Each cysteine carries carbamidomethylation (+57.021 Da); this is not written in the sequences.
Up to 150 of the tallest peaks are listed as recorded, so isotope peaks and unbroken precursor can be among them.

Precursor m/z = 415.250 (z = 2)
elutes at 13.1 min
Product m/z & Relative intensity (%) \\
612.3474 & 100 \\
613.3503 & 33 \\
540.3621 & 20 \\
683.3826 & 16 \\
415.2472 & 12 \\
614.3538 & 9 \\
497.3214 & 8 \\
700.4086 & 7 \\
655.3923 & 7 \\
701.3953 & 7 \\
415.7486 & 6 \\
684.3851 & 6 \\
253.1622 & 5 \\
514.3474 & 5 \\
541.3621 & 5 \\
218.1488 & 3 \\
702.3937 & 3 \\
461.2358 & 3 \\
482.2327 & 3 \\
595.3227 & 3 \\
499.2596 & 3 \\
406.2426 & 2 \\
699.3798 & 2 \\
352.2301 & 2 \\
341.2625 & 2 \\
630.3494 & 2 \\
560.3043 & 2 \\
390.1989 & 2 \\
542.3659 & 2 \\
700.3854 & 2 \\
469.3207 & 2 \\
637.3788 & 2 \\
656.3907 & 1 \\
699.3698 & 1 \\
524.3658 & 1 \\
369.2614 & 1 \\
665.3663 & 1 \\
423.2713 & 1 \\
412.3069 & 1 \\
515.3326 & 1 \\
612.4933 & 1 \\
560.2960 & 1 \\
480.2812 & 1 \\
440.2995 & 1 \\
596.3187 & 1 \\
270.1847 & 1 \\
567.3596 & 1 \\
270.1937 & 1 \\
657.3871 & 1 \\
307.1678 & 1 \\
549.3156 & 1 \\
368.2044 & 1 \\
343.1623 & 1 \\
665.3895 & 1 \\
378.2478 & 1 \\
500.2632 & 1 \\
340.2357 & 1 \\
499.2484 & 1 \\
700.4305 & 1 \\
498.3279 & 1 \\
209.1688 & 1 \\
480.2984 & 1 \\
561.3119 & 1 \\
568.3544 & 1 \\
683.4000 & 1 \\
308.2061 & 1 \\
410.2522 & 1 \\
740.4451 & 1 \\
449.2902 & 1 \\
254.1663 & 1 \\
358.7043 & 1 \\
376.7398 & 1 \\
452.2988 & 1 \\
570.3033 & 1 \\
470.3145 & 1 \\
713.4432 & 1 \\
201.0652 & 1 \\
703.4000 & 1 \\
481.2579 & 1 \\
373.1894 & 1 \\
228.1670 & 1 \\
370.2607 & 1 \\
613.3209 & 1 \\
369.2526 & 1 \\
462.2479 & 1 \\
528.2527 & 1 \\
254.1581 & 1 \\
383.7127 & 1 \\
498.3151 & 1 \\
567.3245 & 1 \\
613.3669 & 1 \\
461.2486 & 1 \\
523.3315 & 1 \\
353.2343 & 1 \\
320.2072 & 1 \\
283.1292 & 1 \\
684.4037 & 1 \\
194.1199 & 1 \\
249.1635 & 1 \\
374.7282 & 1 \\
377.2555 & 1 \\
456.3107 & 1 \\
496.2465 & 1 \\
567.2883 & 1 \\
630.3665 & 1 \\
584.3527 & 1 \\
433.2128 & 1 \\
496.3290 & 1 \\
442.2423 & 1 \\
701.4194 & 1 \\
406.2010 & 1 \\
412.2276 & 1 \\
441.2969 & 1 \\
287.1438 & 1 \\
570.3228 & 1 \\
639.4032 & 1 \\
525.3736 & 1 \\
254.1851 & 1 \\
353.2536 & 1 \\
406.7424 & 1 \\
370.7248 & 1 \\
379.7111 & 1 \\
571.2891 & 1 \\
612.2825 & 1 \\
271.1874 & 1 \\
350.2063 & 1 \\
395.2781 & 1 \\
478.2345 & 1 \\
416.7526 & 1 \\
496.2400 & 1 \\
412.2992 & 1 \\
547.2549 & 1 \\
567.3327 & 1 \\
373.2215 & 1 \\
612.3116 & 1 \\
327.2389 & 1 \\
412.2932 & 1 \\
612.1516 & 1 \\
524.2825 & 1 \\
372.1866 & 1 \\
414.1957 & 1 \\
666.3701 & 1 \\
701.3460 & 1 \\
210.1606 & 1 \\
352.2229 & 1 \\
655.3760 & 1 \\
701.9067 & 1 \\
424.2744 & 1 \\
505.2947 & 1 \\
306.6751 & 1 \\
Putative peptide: IRVAGDAK (confidence 0.99)
Mods: none | Intensity explained: 64% | Cleavages seen: 7 of 7 | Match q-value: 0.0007 | From protein: Uncharacterized protein (NEF87_001187, A0ABY6HR78) | Location: 36-43 | Taxon: Candidatus Lokiarchaeum | Measured neutral mass: 828.485 Da
Peak annotations: 612.35 b6, 613.35 b6 M+1, 683.38 b7, 415.25 prec^2, 614.35 b6 M+2, 497.32 b5, 655.39 a7, 415.75 prec^2 M+1, 684.39 b7 M+1, 218.15 y2, 461.24 y5, 595.32 b6-NH3, 406.24 prec-H2O^2, 699.38 y7-NH3, 341.26 a3, 560.30 y6, 390.20 y4, 700.39 y7-NH3 M+1, 656.39 a7 M+1, 369.26 b3, 423.27 b4-NH3, 412.31 a4, 440.30 b4, 270.19 b2, 343.16 internal VAGD, 498.33 b5 M+1, 480.30 b5-NH3, 561.31 y6 M+1, 358.70 y7^2, 249.16 b5^2, 584.35 a6, 406.74 prec-H2O^2 M+1, 372.19 y4-H2O, 424.27 b4-NH3 M+1, 306.68 b6^2

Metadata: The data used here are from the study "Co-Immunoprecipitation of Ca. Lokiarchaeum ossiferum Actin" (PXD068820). The sample was taken from Candidatus Lokiarchaeum ossiferum. The study asks which proteins interact with the archaeal actin homologue (Lokiactin) in the Asgard archaeon Candidatus Lokiarchaeum ossiferum, as part of work on actin-dependent protrusion dynamics and crawling motility. Formaldehyde-crosslinked enrichment cultures were lysed, and Lokiactin complexes were immunoprecipitated with an anti-Lokiactin antibody, with IgG beads as the negative control, in replicate pull-downs. Experimental condition: material: formaldehyde-crosslinked cell lysate; treatment: anti-Lokiactin antibody pull-down; extract: immunoprecipitation, on-bead digest. Digestion: trypsin. The experiment used timsTOF HT as its mass spectrometer.